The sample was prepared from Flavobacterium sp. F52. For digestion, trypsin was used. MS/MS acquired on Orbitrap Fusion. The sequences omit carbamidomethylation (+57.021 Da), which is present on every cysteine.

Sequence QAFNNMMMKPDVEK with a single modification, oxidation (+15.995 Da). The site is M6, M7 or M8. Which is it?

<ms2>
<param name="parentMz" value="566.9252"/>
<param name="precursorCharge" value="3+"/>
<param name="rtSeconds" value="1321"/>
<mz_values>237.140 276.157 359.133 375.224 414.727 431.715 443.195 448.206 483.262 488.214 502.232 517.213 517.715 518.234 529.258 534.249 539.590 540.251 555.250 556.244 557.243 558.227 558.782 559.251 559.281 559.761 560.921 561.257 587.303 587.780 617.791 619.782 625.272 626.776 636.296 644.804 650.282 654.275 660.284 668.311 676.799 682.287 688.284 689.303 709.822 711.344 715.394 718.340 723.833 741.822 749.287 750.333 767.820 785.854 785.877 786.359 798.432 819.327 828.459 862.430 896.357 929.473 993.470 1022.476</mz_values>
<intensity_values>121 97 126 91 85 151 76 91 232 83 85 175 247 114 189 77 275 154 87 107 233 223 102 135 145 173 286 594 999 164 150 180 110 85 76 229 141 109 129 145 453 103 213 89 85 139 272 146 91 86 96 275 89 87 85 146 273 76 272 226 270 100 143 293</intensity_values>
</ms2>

The peptide is QAFNNMMM[Oxidation]KPDVEK; the site is M8. Compatible with y(7) 2+ at 431.715 and y(7) at 862.430: M8. Not compatible: M7. Checked against y(7) 2+ at 431.715, y(7) at 862.430 and y(8) at 993.470: M8 fits, no fit for M6.

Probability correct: 99%
Fragment ions:
ion	m/z
y(2)	276.16
y(3)	375.22
y(5)	587.30
y(6)	715.39
y(7)	862.43
y(7) 2+	431.72
y(8)	993.47
y(10) 2+	619.78
y(11) 2+	676.80
y(12) 2+	750.33
y(13) 2+	785.85
y(7)-CH4SO	798.43
y(8)-CH4SO	929.47
y(10)-CH4SO 2+	587.78
y(11)-CH4SO 2+	644.80
y(12)-CH4SO 2+	718.34
y(12)-NH3 2+	741.82
b(4)-H2O	443.20
b(5)-H2O	557.24
b(5)-NH3	558.23
b(6)-H2O	688.28
b(7)-H2O	819.33
b(13)-H2O 2+	767.82
prec-H2O 3+	560.92
prec-NH3 3+	561.26
int. M[Oxidation]KPD	488.21
y(13) 2+ M+1	786.36